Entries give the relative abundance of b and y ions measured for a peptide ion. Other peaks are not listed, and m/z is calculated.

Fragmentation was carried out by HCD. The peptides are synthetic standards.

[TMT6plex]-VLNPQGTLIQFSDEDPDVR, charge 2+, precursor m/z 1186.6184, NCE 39
mz:274.187 ab:100 (y2)
mz:486.267 ab:55 (y4)
mz:329.239 ab:34 (b1)
mz:556.366 ab:29 (b3)
mz:442.323 ab:21 (b2)
mz:175.119 ab:14 (y1)
mz:730.337 ab:5 (y6)
mz:781.477 ab:4 (b5)
mz:939.546 ab:4 (b7)
mz:1052.630 ab:4 (b8)
mz:653.418 ab:3 (b4)
mz:838.498 ab:2 (b6)
mz:932.396 ab:2 (y8)
mz:1079.464 ab:2 (y9)
mz:1165.714 ab:2 (b9)
mz:1320.607 ab:2 (y11)
mz:601.294 ab:1 (y5)

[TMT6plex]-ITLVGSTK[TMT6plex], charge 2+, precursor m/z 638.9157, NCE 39
mz:343.254 ab:100 (b1)
mz:621.377 ab:92 (y4)
mz:444.302 ab:79 (b2)
mz:557.386 ab:69 (b3)
mz:376.276 ab:43 (y1)
mz:720.445 ab:43 (y5)
mz:934.577 ab:43 (y7)
mz:656.454 ab:39 (b4)
mz:477.323 ab:24 (y2)
mz:564.355 ab:22 (y3)
mz:833.529 ab:20 (y6)
mz:713.476 ab:13 (b5)
mz:800.508 ab:8 (b6)
mz:901.556 ab:4 (b7)

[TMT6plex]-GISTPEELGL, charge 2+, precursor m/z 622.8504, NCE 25
mz:943.493 ab:100 (b7)
mz:588.355 ab:63 (b4)
mz:814.451 ab:29 (b6)
mz:189.123 ab:19 (y2)
mz:302.207 ab:16 (y3)
mz:1056.578 ab:13 (b8)
mz:657.345 ab:8 (y6)
mz:1113.599 ab:7 (b9)
mz:400.276 ab:5 (b2)
mz:132.102 ab:4 (y1)
mz:487.308 ab:4 (b3)
mz:431.250 ab:2 (y4)

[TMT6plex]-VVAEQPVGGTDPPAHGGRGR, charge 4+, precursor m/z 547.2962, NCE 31
mz:452.747 ab:100 (y9^2+)
mz:756.445 ab:38 (b5)
mz:617.805 ab:37 (y13^2+)
mz:628.387 ab:22 (b4)
mz:715.866 ab:18 (y15^2+)
mz:499.344 ab:16 (b3)
mz:477.580 ab:10 (y15^3+)
mz:428.307 ab:8 (b2)
mz:667.340 ab:8 (y14^2+)
mz:904.486 ab:7 (y9)
mz:589.295 ab:5 (y12^2+)
mz:329.239 ab:2 (b1)
mz:404.220 ab:2 (y8^2+)
mz:510.260 ab:1 (y10^2+)